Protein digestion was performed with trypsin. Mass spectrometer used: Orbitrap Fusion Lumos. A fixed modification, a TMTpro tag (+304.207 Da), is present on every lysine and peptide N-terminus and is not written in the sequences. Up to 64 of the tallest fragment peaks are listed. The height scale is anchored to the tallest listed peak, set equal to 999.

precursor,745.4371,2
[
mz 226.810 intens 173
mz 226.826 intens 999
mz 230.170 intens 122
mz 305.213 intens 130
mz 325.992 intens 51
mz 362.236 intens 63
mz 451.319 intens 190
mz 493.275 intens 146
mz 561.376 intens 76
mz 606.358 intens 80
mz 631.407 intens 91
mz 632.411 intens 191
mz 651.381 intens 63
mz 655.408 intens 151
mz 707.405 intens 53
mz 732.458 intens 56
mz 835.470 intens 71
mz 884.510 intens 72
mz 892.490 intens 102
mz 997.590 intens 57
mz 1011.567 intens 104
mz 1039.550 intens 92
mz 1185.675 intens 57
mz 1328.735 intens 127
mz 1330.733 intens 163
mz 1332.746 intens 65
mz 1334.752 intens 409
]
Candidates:
1. GMLTQGFK 99%
Formula: C55[13C]14H114N12[15N]4O17S
Monoisotopic mass: 1488.8620 Da
Precursor mass error: -1.6 ppm
Intensity explained: 31%
Cleavages seen: 7 of 7
Observed mass: 1488.860 Da
Order not fixed by the main ion series: none
Peak annotations: 305.213 [cleaved tag], 362.236 [b1], 451.319 [y1], 493.275 [b2], 606.358 [b3], 655.408 [y3], 707.405 [b4], 835.470 [b5], 884.510 [y5], 892.490 [b6], 997.590 [y6], 1039.550 [b7]